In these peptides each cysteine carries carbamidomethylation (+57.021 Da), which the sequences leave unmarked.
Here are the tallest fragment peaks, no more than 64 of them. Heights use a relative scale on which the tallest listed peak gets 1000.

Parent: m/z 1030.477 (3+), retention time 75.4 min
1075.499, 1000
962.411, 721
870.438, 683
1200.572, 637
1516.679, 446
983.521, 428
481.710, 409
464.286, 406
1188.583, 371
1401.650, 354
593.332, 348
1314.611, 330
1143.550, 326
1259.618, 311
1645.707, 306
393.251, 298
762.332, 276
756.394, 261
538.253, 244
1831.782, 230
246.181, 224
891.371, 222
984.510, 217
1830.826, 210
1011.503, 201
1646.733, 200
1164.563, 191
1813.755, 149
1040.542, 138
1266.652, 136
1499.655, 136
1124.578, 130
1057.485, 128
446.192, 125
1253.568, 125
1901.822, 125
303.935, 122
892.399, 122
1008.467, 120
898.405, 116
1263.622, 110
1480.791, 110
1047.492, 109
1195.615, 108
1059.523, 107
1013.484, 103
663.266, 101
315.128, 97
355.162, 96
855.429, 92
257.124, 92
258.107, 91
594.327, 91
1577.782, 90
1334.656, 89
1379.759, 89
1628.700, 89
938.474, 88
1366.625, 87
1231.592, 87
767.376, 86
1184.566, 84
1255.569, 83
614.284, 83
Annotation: y2 (246.181), internal-AGQ (257.124), internal-QE (258.107), internal-GQE (315.128), y3 (393.251), b7²⁺ (446.192), y4 (464.286), b8²⁺ (481.710), b9²⁺ (538.253), y5 (593.332), b5 (663.266), y6 (756.394), b6 (762.332), y7 (870.438), b7 (891.371), b8 (962.411), y8 (983.521), b9-CH4SO (1011.503), b9-H2O (1057.485), b9 (1075.499), b10-CH4SO (1124.578), y9 (1143.550), b10 (1188.583), b11-CH4SO (1195.615), y10 (1200.572), b11 (1259.618), y11 (1314.611), y12 (1401.650), y13-NH3 (1499.655), y13 (1516.679), y14-NH3 (1628.700), y14 (1645.707), y16-NH3 (1813.755), y17 (1901.822)
Candidates:
- M[+15.9949]KEEEVEALLAGQEDSNGCINYEAFVK, 0.99
Molecular formula: C131H205N33O49S2
Theoretical neutral mass: 3088.4005 Da
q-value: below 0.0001
Protein: Myosin light chain 1/3, skeletal muscle isoform (Myl1, P05977)
Protein positions: 157-183

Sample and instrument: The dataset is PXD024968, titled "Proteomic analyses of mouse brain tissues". Derived from Mus musculus. Proteins were proteolysed with trypsin. Acquisition details: instrument Q Exactive HF, fragmentation HCD.